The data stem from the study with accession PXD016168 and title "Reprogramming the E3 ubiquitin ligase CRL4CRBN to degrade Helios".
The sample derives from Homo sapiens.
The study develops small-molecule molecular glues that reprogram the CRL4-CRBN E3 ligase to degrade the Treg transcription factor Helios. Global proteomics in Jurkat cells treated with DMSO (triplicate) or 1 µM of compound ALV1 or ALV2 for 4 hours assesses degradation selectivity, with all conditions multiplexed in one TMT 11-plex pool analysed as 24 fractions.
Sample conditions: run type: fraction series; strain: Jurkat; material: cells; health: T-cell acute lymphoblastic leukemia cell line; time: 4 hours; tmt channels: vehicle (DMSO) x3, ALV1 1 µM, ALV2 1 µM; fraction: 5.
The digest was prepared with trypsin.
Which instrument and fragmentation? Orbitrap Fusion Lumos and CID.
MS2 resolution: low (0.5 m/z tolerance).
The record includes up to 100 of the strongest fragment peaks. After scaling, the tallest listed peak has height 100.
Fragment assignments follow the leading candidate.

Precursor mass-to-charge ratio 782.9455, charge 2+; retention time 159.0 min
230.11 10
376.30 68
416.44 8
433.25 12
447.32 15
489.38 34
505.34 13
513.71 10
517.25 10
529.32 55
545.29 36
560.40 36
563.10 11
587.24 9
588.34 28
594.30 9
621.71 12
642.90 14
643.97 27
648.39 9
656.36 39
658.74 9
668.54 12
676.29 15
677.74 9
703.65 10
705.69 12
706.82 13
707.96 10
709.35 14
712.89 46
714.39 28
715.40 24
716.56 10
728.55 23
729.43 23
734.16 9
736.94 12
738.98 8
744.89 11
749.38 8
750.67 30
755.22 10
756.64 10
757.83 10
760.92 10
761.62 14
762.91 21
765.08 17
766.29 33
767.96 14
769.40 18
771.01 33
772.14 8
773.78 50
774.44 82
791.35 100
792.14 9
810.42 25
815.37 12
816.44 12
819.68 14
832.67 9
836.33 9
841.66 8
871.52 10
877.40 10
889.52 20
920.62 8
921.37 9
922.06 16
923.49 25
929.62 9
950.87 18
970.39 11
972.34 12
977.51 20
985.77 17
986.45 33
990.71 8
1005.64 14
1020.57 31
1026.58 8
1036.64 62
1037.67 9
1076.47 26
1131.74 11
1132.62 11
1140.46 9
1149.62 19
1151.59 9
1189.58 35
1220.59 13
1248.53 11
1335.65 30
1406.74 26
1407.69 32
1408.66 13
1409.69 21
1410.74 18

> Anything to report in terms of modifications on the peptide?
Yes. Modification entry: a TMT 6/10/11-plex tag on the N-terminus and a TMT 6/10/11-plex tag on K9.

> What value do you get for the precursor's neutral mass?
Computed: 1563.876 Da. Method: (m/z − 1.00728) × 2.

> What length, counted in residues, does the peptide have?
It has 9 residues.

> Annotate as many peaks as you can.
y1 +K[TMT6plex] at 376.30, y2 +L at 489.38, y3 +V at 588.34, y4 +W at 774.44, y5 +D at 889.52, y6 +M at 1020.57, y7 +E at 1149.62, y8 +V at 1248.53, b3 +[TMT6plex]-SVE at 545.29, b4 +M at 676.29, b5 +D at 791.35, b6 +W at 977.51, b7 +V at 1076.47, b8 +L at 1189.58, y5-H2O at 871.52, a3 at 517.25, prec-H2O++ at 773.78

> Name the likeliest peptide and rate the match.
[TMT6plex]-SVEMDWVLK[TMT6plex]
Posterior probability: 99%

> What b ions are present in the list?
b3, b4, b5, b6, b7 and b8.

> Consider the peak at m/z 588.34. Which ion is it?
The peak at m/z 588.34 is assigned to y3, which represents the last 3 residues (VLK), charge 1+.

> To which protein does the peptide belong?
Heterogeneous nuclear ribonucleoprotein H2 (HNRNPH2, P55795), residues 90 to 98.

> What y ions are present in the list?
y1, y2, y3, y4, y5, y6, y7 and y8.